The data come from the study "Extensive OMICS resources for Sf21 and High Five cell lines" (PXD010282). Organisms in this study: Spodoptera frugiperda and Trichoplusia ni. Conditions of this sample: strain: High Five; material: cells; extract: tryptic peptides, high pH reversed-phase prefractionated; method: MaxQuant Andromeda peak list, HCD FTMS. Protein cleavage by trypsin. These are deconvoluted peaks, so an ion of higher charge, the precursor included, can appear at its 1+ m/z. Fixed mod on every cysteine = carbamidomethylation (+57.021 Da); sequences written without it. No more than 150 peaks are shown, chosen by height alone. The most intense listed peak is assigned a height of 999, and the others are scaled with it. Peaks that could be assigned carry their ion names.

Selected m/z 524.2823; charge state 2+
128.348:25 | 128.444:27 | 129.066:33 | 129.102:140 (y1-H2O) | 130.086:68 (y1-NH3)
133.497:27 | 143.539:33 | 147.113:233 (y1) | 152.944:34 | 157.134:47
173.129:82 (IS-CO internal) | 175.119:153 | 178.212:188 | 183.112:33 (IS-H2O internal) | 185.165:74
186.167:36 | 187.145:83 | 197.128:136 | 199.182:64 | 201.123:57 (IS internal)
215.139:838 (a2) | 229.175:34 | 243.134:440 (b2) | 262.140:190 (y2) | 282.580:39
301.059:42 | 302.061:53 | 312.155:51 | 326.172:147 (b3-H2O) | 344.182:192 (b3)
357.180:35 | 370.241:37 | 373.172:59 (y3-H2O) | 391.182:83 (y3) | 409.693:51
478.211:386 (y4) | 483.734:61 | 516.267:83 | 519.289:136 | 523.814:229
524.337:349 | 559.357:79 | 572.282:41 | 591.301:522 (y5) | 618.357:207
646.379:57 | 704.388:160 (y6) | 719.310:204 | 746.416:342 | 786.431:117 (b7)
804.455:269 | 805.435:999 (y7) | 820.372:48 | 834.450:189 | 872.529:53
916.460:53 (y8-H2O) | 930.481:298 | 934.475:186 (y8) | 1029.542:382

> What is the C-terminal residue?
Lysine, i.e. K.

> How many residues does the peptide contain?
The peptide is 9 residues long.

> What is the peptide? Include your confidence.
LETIISEN[+0.9840]K 99%

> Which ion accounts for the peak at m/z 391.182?
What appears at m/z 391.182 is y3, namely the last 3 residues (ENK), charge 1+.

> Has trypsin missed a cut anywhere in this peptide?
No.